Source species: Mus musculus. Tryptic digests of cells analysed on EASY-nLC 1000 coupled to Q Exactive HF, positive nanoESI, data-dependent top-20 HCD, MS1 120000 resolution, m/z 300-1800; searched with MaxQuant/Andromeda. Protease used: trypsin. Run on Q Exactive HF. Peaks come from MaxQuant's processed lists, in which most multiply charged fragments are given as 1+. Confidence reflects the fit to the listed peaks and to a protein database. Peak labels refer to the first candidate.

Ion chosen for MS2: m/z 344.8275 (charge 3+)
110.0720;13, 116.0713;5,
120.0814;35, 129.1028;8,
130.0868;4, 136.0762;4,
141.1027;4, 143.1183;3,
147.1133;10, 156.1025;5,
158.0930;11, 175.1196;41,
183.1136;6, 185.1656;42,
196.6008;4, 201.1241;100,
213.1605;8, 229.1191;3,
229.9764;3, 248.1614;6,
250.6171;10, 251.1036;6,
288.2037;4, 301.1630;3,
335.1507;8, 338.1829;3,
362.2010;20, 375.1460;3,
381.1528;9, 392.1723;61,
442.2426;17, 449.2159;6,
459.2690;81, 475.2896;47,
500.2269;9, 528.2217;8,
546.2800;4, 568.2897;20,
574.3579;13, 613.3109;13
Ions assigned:
ion	m/z
y1 +R	175.1196
y2 +C(cam)	335.1507
y3 +G	392.1723
b4	381.1528
b5 +F	528.2217
y1-NH3	158.0930
y3-NH3	375.1460
a5	500.2269
imm. H	110.0720
imm. F	120.0814
Peptide matches:
- GEHGFIGC(cam)R (99%)
Modified residues: carbamidomethylation on C8
Formula: C43H65N15O13S
Calculated mass: 1031.4607 Da
Precursor mass error: -0.0 ppm
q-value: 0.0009
Organism: Mus musculus
Neutral mass: 1031.461 Da